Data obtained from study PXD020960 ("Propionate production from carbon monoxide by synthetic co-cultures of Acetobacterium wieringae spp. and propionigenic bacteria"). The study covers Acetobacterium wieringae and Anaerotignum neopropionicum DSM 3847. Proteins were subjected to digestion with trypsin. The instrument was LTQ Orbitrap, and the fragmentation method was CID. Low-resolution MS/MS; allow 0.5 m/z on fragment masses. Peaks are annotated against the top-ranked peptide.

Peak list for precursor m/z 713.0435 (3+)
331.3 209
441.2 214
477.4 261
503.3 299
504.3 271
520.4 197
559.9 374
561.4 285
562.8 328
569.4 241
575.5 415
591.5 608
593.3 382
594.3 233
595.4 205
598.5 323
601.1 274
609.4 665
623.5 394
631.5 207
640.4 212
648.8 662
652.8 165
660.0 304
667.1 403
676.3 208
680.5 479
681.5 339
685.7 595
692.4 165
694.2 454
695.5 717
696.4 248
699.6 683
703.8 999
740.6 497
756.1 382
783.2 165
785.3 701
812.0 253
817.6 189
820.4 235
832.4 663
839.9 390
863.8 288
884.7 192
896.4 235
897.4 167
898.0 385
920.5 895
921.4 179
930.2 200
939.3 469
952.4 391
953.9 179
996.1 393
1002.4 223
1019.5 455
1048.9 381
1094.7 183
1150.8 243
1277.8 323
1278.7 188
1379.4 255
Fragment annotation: 575.5 [y5] | 676.3 [y6 +T] | 920.5 [y8 +DE] | 1019.5 [y9 +V] | 699.6 [y13++] | 785.3 [y15++ +GN] | 884.7 [y18++ +AGA] | 569.4 [b7] | 740.6 [b9 +GN] | 503.3 [b12++ +PPA] | 559.9 [b13++ +L] | 609.4 [b14++ +V] | 667.1 [b15++ +D] | 817.6 [b18++ +ETA] | 996.1 [b21++ +DIE] | 820.4 [y16++ or b10-NH3] | 921.4 [y8 isotope]
Candidates, best first: {"KAIGAGAGNPPALVDETADIEK": "99%"}
Chemical formula: C92H153N25O33
Theoretical neutral mass: 2136.1063 Da
Precursor error: +1.1 ppm
Matched intensity: 31%
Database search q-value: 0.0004
Protein's organism: Acetobacterium wieringae
Residues whose order the peaks leave open: K1-G4, A5-A7, G8-N9, P10-A12, D19-E21